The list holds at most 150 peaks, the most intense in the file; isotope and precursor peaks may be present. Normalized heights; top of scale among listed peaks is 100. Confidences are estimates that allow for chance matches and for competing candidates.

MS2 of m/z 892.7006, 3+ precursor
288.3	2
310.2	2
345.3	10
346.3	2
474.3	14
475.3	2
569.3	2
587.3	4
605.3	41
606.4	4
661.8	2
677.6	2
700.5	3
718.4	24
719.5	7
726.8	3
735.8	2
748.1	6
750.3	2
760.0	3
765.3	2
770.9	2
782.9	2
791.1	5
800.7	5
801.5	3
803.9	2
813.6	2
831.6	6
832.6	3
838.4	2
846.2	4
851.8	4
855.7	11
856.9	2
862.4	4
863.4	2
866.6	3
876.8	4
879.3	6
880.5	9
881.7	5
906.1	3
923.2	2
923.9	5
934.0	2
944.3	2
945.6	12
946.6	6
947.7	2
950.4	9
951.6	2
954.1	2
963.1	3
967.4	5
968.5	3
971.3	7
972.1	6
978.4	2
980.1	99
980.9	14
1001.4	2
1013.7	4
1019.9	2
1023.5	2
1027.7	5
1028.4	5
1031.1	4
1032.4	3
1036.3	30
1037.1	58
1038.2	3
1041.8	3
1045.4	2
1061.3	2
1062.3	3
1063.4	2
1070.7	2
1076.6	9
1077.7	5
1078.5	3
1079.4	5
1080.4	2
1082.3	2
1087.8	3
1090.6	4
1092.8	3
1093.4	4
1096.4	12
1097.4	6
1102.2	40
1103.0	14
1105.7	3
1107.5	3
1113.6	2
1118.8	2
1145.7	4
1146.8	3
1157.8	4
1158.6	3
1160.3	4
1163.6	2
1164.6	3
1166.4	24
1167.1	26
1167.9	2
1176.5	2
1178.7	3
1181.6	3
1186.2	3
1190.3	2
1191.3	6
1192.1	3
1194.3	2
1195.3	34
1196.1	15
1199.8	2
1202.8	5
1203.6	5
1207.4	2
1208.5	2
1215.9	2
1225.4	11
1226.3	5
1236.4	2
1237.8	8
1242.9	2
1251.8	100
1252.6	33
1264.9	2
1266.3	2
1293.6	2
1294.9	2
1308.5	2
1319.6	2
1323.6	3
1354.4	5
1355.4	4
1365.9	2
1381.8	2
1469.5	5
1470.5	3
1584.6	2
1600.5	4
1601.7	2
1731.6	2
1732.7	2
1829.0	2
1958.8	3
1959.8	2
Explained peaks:
* 345.3 = y3
* 474.3 = y4
* 605.3 = y5
* 718.4 = y6
* 831.6 = y7
* 945.6 = y8
* 1076.6 = y9
* 855.7 = y14 2+
* 765.3 = b6
* 967.4 = b8
* 1096.4 = b9
* 1225.4 = b10
* 1354.4 = b11
* 1469.5 = b12
* 1600.5 = b13
* 1731.6 = b14
* 1958.8 = b16
* 980.1 = b16 2+
* 1036.3 = b17 2+
* 1102.2 = b18 2+
* 1166.4 = b19 2+
* 1195.3 = b20 2+
* 1251.8 = b21 2+
* 587.3 = y5-H2O
* 879.3 = b7-NH3
* 950.4 = b8-NH3
* 1079.4 = b9-NH3
* 1207.4 = b10-H2O
* 475.3 = y4 13C
* 606.4 = y5 13C
* 719.5 = y6 13C
* 832.6 = y7 13C
* 946.6 = y8 13C
* 951.6 = b8-NH3 13C
* 968.5 = b8 13C
* 1077.7 = y9 13C
* 1080.4 = b9-NH3 13C
* 1097.4 = b9 13C
* 1208.5 = b10-H2O 13C
* 1226.3 = b10 13C
* 1355.4 = b11 13C
* 1470.5 = b12 13C
* 1601.7 = b13 13C
* 1732.7 = b14 13C
* 1959.8 = b16 13C
Best match: YNEEDNMAEEEDMMNLLMEGIR (0.99)
Elemental formula: C108H170N28O43S4; Theoretical neutral mass: 2675.0859 Da; Share of listed intensity explained: 57%; Protein: Valine--tRNA ligase (valS, Q180A1); Protein positions: 719-740; Measured neutral mass: 2675.080 Da; Residues whose order the peaks leave open: Y1-N6, M7-A8

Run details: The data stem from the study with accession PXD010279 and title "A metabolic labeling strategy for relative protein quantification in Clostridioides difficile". The material is from Clostridioides difficile 630. Sample conditions: strain: 630Δerm; material: cells; extract: cytosolic protein fraction; medium: brain heart infusion (BHI) complex medium; time: late exponential phase; internal standard: 15N-labelled cells grown on 15N-CDCM. The peptides result from digestion with trypsin. MS/MS on LTQ Orbitrap Velos, fragmentation by CID. MS2 resolution: low (0.5 m/z tolerance).